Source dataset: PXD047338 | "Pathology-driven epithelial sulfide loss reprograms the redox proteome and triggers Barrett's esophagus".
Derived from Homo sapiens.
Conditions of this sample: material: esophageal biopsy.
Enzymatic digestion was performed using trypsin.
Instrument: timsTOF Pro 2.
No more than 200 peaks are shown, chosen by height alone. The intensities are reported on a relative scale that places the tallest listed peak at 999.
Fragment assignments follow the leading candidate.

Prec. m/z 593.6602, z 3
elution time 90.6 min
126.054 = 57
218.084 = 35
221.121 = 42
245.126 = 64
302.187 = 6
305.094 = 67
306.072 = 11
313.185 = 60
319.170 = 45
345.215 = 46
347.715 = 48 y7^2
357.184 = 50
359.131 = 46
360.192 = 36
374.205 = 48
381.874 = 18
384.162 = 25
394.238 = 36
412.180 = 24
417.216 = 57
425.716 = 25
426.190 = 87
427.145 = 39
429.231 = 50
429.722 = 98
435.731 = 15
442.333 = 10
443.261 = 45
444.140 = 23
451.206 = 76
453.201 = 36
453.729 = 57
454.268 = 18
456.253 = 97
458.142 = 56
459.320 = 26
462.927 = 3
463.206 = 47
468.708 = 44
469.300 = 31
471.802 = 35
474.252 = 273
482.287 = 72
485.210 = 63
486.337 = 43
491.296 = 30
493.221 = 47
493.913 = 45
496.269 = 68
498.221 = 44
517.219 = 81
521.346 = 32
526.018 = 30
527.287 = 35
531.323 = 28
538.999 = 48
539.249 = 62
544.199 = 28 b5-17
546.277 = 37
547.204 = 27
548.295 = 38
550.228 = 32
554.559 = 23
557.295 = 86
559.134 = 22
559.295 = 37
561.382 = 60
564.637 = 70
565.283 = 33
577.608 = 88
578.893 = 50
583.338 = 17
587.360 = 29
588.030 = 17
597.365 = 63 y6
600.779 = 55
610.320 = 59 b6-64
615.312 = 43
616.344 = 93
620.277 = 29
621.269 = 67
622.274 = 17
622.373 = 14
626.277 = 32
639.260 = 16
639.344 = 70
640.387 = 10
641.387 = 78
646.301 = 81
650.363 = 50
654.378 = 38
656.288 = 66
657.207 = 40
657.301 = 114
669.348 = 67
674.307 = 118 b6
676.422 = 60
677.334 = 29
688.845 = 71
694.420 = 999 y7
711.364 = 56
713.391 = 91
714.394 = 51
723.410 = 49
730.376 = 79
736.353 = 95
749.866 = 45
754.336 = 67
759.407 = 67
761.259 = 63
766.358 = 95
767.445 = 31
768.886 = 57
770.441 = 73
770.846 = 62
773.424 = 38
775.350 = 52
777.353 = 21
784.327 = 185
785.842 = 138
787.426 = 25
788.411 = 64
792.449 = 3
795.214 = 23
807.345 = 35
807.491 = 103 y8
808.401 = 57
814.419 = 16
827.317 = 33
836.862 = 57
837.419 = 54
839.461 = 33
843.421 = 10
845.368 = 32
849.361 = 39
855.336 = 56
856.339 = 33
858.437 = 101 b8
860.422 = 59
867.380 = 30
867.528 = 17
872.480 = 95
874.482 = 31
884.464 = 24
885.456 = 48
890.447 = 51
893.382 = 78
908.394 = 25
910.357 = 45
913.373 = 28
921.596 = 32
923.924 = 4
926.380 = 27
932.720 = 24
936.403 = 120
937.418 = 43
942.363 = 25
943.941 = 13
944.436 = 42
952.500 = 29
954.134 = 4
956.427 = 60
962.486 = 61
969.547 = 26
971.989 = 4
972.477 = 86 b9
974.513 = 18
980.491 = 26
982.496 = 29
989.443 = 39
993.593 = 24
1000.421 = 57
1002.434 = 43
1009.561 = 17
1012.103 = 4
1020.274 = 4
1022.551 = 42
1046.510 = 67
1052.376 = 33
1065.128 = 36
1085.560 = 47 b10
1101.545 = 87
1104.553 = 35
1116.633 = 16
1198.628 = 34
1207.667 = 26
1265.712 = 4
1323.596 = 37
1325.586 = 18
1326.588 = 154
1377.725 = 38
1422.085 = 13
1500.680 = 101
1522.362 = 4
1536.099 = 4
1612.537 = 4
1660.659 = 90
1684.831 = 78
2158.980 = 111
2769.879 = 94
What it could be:
#1 M[Oxidation]ALDNLLANLPPAKPGK 90%
PTMs: oxidation on M1
Formula: C79H135N21O23S
Calculated monoisotopic mass: 1777.9760 Da
Matched intensity: 16%
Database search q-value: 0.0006
From protein: GTPase-activating protein and VPS9 domain-containing protein 1 (GAPVD1, Q14C86)
Location: 435-451
Organism: Homo sapiens
Measured neutral mass: 1777.959 Da